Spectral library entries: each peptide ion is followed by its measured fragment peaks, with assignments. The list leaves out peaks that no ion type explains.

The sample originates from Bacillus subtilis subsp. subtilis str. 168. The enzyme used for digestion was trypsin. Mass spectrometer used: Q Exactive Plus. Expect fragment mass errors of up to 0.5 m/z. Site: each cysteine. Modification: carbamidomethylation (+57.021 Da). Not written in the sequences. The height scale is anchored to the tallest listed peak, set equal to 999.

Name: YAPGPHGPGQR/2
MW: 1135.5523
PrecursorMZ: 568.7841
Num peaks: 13
304.3 17 a3
374.9 26 y7++
389.2 18 b4
403.2 23 y8++
451.9 999 y9++
457.3 22 y4
487.5 35 y10++
514.3 57 y5
651.3 14 y6
748.4 22 y7
805.4 22 y8
902.5 32 y9
903.7 12 y9 isotope
Assignment confidence: very high, 99%

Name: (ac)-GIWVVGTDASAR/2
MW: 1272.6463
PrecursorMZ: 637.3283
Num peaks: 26
213.1 22 b2
246.1 68 y2
333.3 100 y3
381.3 27 b3-H2O
399.2 89 b3
404.3 147 y4
470.2 23 a4
480.3 52 b4-H2O
498.1 416 b4
519.4 107 y5
522.3 141 y10-H2O++
531.3 141 y10++
579.4 95 b5-H2O
587.9 62 y11++
597.3 509 b5
659.4 239 y7-H2O
677.3 999 y7
737.4 50 b7-H2O
755.4 25 b7
758.5 128 y8-H2O
776.5 591 y8
857.4 53 y9-H2O
875.6 173 y9
1010.4 37 b10-H2O
1061.6 84 y10
1081.4 32 b11-H2O
Assignment confidence: high, 85%